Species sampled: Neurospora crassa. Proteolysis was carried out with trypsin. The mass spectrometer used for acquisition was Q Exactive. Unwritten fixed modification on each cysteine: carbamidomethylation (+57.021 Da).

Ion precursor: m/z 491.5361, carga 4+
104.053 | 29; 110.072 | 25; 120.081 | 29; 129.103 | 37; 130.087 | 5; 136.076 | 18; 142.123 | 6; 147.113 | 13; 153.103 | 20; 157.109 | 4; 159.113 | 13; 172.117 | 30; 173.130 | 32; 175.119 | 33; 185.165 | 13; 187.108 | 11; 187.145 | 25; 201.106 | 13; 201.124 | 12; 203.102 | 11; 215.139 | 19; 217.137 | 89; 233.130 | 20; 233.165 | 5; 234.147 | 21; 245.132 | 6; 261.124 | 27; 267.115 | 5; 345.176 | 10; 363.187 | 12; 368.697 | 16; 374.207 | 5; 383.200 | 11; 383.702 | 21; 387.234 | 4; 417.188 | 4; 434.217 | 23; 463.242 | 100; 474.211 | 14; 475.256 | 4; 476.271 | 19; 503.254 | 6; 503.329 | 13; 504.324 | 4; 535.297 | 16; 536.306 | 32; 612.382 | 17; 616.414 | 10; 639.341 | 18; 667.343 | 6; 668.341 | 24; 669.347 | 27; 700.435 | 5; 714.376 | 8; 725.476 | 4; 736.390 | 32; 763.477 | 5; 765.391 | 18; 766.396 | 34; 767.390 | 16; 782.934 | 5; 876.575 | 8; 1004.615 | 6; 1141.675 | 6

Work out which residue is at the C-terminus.
The residue is arginine (R).

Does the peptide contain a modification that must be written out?
The answer is no.

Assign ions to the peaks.
y1 at 175.119, imm(F) at 120.081, imm(H) at 110.072, y4 at 503.329, a2 at 159.113, b10^3 at 363.187, b2 at 187.108, y5 at 616.414, y7 at 876.575, y9 at 1141.675, y8 at 1004.615, y6 at 763.477, y13^2 at 782.934, y3-17 at 387.234, y1-18 at 157.109

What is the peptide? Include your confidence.
VSLVNTAHHQLFLVTKR (99%)